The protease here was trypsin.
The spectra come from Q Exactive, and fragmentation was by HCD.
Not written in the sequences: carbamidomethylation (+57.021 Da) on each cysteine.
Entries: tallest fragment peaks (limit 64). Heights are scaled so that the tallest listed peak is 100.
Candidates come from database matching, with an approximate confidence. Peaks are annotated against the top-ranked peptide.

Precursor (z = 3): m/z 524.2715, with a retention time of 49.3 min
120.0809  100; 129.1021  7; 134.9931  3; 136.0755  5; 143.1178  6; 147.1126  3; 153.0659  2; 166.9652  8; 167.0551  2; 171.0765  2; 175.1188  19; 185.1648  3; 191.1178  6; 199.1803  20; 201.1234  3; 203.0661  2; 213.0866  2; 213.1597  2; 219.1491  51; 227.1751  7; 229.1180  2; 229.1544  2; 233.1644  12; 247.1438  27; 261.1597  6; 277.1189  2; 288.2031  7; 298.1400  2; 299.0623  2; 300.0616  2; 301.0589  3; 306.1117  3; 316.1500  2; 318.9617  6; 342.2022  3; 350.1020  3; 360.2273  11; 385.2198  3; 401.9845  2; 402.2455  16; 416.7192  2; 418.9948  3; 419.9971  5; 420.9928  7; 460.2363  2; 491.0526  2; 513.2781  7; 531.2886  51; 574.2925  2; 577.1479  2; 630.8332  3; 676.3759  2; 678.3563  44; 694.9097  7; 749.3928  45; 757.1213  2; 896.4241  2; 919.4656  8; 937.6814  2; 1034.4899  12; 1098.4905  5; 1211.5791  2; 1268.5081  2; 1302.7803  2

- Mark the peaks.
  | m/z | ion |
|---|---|
| 120.0809 | imm(F) |
| 531.2886 | y4 |
| 219.1491 | a2 |
| 749.3928 | y6 |
| 678.3563 | y5 |
| 247.1438 | b2 |
| 199.1803 | internal LL-CO |
| 175.1188 | y1 |
| 402.2455 | y3 |
| 1034.4899 | y9-CH4SO |
| 233.1644 | internal FL-CO |
| 360.2273 | b3 |
| 919.4656 | y8-CH4SO |
| 227.1751 | internal LL |
| 513.2781 | y4-H2O |
| 288.2031 | y2 |
| 261.1597 | internal FL |
| 1098.4905 | y9 |
| 306.1117 | internal SM(ox)A |
| 385.2198 | y3-NH3 |
| 342.2022 | internal LLD |
| 201.1234 | internal LD-CO |
| 350.1020 | internal DSM(ox) |
| 316.1500 | internal LDS |
| 203.0661 | internal DS |
| 277.1189 | internal FE |
| 1211.5791 | y10 |
| 298.1400 | internal LDS-H2O |
| 229.1180 | internal LD |
| 896.4241 | y7 |

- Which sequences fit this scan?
  VFLLDSM(ox)AFENIR, very strong, 99%

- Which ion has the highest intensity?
  The m/z 120.0809 peak is imm(F), meaning the immonium ion of phenylalanine.